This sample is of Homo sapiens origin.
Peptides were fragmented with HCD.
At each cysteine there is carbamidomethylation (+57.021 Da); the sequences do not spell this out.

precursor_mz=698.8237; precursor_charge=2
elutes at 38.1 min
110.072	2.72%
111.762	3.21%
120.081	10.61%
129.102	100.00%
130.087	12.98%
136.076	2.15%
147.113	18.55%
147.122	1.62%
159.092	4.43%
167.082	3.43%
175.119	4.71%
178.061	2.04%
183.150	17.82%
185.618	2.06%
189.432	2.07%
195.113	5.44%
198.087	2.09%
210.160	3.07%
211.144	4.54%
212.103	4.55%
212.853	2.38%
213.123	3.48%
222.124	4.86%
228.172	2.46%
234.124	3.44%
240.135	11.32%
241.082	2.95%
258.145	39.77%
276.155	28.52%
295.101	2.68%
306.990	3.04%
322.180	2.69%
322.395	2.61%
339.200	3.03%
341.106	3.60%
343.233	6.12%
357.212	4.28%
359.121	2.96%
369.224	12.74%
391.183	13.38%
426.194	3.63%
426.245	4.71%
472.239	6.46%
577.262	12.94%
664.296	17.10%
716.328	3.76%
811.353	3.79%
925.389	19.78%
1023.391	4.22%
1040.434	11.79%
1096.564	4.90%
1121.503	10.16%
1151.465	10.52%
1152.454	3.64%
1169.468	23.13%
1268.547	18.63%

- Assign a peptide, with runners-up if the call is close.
  KVEDNFSWDEK (almost certain, 99%)

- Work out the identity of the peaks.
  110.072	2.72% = ?
111.762	3.21% = ?
120.081	10.61% = immonium F
129.102	100.00% = y(1)-H2O
130.087	12.98% = y(1)-NH3
136.076	2.15% = ?
147.113	18.55% = y(1)
147.122	1.62% = ?
159.092	4.43% = immonium W
167.082	3.43% = ?
175.119	4.71% = ?
178.061	2.04% = ?
183.150	17.82% = ?
185.618	2.06% = ?
189.432	2.07% = ?
195.113	5.44% = ?
198.087	2.09% = ?
210.160	3.07% = b(2)-H2O
211.144	4.54% = b(2)-NH3
212.103	4.55% = ?
212.853	2.38% = ?
213.123	3.48% = ?
222.124	4.86% = ?
228.172	2.46% = b(2)
234.124	3.44% = ?
240.135	11.32% = ?
241.082	2.95% = ?
258.145	39.77% = y(2)-H2O
276.155	28.52% = y(2)
295.101	2.68% = ?
306.990	3.04% = ?
322.180	2.69% = ?
322.395	2.61% = ?
339.200	3.03% = b(3)-H2O
341.106	3.60% = int EDN-H2O
343.233	6.12% = ?
357.212	4.28% = b(3)
359.121	2.96% = int EDN
369.224	12.74% = ?
391.183	13.38% = y(3)
426.194	3.63% = ?
426.245	4.71% = ?
472.239	6.46% = b(4)
577.262	12.94% = y(4)
664.296	17.10% = y(5)
716.328	3.76% = b(6)-NH3
811.353	3.79% = y(6)
925.389	19.78% = y(7)
1023.391	4.22% = y(8)-NH3
1040.434	11.79% = y(8)
1096.564	4.90% = ?
1121.503	10.16% = b(9)
1151.465	10.52% = y(9)-H2O
1152.454	3.64% = y(9)-NH3
1169.468	23.13% = y(9)
1268.547	18.63% = y(10)

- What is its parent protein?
  Zinc finger protein 397 (ZNF397, Q8NF99), residues 25 to 35.